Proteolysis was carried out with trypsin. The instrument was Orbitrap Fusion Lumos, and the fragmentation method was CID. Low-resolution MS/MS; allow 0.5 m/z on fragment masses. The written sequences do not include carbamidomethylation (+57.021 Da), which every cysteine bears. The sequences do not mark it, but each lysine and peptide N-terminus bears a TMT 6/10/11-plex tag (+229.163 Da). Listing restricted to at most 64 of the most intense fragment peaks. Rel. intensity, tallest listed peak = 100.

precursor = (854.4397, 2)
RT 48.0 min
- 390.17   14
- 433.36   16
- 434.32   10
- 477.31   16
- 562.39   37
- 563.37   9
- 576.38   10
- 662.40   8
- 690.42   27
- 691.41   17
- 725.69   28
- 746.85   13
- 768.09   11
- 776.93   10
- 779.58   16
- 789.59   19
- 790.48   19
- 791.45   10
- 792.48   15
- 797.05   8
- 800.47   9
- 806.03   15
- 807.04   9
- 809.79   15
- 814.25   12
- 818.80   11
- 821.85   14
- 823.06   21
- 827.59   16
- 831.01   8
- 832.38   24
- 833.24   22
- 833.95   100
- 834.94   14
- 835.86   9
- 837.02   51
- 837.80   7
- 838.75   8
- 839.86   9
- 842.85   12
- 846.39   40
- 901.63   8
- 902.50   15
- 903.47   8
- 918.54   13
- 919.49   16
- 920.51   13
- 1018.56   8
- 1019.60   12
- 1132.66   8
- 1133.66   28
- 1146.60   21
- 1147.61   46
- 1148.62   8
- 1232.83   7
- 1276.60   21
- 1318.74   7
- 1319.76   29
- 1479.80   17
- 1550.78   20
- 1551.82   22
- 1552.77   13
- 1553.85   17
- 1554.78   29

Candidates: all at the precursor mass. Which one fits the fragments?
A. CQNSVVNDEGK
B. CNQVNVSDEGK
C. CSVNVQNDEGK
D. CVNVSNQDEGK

C
Ion matches (b and y): 7 for A, 5 for B, 13 for C and 8 for D.

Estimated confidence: confident
Identified fragments: b1 = 390.17, y2 = 433.36, b2 = 477.31, y3 = 562.39, y3 M+1 = 563.37, b3 = 576.38, a4 = 662.40, b4 = 690.42, b5 = 789.59, y5 = 791.45, parent-17(2+) = 846.39, y6-17 = 902.50, y6-17 M+1 = 903.47, y6 = 919.49, y7 = 1018.56, y8 = 1132.66, b8 = 1146.60, y10 = 1318.74